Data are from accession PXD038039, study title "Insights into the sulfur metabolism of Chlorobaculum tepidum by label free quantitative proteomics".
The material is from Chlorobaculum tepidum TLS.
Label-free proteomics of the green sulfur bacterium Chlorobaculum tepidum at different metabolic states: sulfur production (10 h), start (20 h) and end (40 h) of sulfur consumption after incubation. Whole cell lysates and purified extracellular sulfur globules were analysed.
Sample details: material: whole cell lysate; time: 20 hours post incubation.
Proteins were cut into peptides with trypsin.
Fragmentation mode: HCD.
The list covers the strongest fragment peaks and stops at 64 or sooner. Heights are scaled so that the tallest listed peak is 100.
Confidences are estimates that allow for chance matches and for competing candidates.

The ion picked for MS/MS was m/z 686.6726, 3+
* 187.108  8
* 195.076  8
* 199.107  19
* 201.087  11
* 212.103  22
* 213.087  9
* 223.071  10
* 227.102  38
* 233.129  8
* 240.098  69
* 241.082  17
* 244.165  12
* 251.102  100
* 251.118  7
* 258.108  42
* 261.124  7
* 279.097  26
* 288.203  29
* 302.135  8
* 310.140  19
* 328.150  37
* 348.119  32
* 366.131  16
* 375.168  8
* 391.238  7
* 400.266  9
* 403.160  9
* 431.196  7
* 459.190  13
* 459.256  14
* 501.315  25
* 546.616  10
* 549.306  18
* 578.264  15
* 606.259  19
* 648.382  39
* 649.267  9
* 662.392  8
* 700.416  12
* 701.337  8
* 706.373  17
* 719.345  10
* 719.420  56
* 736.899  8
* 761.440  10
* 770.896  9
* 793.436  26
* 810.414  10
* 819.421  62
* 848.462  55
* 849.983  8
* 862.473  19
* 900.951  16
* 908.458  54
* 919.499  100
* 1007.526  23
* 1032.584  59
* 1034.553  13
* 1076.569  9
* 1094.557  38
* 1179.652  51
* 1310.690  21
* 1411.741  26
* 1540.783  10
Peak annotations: int PE-CO = 199.107 | int AE = 201.087 | int PE = 227.102 | int YP-CO = 233.129 | b2-H2O = 240.098 | b2-NH3 = 241.082 | y2 = 244.165 | b2 = 258.108 | int YP = 261.124 | int PET-H2O = 310.140 | int PET = 328.150 | y3 = 400.266 | b3-H2O = 403.160 | int PETM = 459.190 | y4 = 501.315 | y14^3+ = 546.616 | int PETMF = 606.259 | y5 = 648.382 | y12^2+ = 706.373 | int PETMFL = 719.345 | y6 = 719.420 | y13^2+ = 770.896 | y14-H2O^2+ = 810.414 | y14^2+ = 819.421 | y7 = 848.462 | y15^2+ = 900.951 | y8 = 919.499 | y9 = 1032.584 | y10 = 1179.652 | y11 = 1310.690 | y12 = 1411.741 | y13 = 1540.783
Putative peptide: EQYPETMFLAEAFTRPK 99%
Formula: C94H140N22O28S
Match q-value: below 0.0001
Protein's organism: Chlorobaculum tepidum
Observed mass: 2056.996 Da
Order taken from the database: E1-Q2, P16-K17
Probably mixed in: DYSVDMISAMIK, charge 2, m/z 686.83; its peaks: b2 = 279.097 | b3 = 366.131 | y3 = 391.238 | y5 = 549.306 | y6 = 662.392 | y7 = 793.436 | y8 = 908.458 | y9 = 1007.526 | y10 = 1094.557